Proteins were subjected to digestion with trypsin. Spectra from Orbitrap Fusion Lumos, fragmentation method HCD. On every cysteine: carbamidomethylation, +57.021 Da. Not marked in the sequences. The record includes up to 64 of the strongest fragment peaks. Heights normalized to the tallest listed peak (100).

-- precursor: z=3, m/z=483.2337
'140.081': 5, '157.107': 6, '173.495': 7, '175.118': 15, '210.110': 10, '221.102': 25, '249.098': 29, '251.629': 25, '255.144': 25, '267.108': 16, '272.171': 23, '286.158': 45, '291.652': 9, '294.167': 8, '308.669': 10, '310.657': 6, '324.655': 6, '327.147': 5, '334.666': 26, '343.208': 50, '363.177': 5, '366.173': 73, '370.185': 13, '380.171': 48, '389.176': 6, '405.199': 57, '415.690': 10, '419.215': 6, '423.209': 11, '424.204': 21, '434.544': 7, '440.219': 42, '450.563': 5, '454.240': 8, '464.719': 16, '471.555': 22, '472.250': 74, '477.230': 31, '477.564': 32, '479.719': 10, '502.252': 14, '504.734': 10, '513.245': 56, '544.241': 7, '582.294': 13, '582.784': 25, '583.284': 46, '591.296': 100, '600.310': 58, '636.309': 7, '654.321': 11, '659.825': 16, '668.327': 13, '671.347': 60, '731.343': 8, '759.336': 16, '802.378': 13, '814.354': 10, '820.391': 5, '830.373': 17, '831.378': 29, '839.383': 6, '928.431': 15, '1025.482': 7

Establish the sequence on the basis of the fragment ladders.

The precursor ion at m/z 483.2337 carries charge 3+, so its neutral mass is 1446.679 Da.

y-ion series, C-terminus onward, starting at 19.018 (water plus a proton):
y1 175.118: +156.100 = R
y2 272.171: +97.053 = P
y3 343.208: +71.037 = A
y4 472.250: +129.042 = E
y5 600.310: +128.060 = Q
y6 671.347: +71.037 = A
y7 831.378: +160.031 = C(+57.02)
y8 928.431: +97.053 = P
y9 1025.482: +97.051 = P
Step from the last y ion to MH+: 422.20 = a gap that this step does not resolve

b series from the N-terminal end, starting value H+ (1.007):
b2 267.108: +266.101 = possibly E + H (order not shown)
b3 423.209: +156.101 = R

From these steps alone: (266.101 Da)RPPCAQEAPR.

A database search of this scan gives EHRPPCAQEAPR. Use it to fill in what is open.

The gap of 266.101 is EH, calculated 266.102.
Calculated mass 1446.679 Da; observed 1446.679 Da.

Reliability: firm
Peaks accounted for: y1 +R (175.118) | y2 +P (272.171) | y3 +A (343.208) | y4 +E (472.250) | y5 +Q (600.310) | y6 +A (671.347) | y7 +C (831.378) | y8 +P (928.431) | y8²⁺ (464.719) | y9 +P (1025.482) | y9²⁺ (513.245) | y10²⁺ +R (591.296) | y11²⁺ +H (659.825) | y11³⁺ (440.219) | b2 +EH (267.108) | b3 +R (423.209) | b6²⁺ +PPC (389.176) | y1-H2O (157.107) | y2-NH3 (255.144) | y4-H2O (454.240) | y5-H2O (582.294) | y5-NH3 (583.284) | y5-H2O²⁺ (291.652) | y6-NH3 (654.321) | y7-NH3 (814.354) | y9-NH3²⁺ (504.734) | y10-NH3²⁺ (582.784) | b2-H2O (249.098) | b3-H2O (405.199) | b4-H2O (502.252) | b4-H2O²⁺ (251.629) | b6-H2O (759.336) | b6-H2O²⁺ (380.171) | b7-H2O (830.373) | b7-H2O²⁺ (415.690) | b8-H2O²⁺ (479.719) | b9-H2O²⁺ (544.241) | p-H2O³⁺ (477.230) | int(HR) (294.167) | p-H2O³⁺ isotope (477.564)